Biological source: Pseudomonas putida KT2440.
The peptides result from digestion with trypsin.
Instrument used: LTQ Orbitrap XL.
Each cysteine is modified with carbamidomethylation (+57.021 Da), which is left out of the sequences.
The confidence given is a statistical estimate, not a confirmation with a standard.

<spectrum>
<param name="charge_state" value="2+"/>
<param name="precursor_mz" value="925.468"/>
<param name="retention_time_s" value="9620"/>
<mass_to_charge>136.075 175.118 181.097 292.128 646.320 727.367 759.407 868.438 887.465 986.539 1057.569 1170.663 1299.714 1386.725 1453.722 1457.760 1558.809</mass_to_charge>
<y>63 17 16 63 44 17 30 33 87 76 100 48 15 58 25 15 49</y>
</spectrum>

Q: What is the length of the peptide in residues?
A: Length: 18 residues.

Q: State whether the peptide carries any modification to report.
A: None to report.

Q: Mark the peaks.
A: y1 +R (175.118); y7 (646.320); y8 +L (759.407); y9 +Q (887.465); y10 +V (986.539); y11 +A (1057.569); y12 +L (1170.663); y14 +SE (1386.725); y15 +A (1457.760); y16 +T (1558.809); b2 +YQ (292.128); immonium Y (136.075)

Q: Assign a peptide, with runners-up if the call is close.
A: YQTASELAVQLTNAGAGR
How sure: confident, 99%

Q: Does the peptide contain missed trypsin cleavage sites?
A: None present.

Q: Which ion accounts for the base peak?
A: The identity of the m/z 1057.569 peak is y11: the last 11 residues (AVQLTNAGAGR), charge 1+.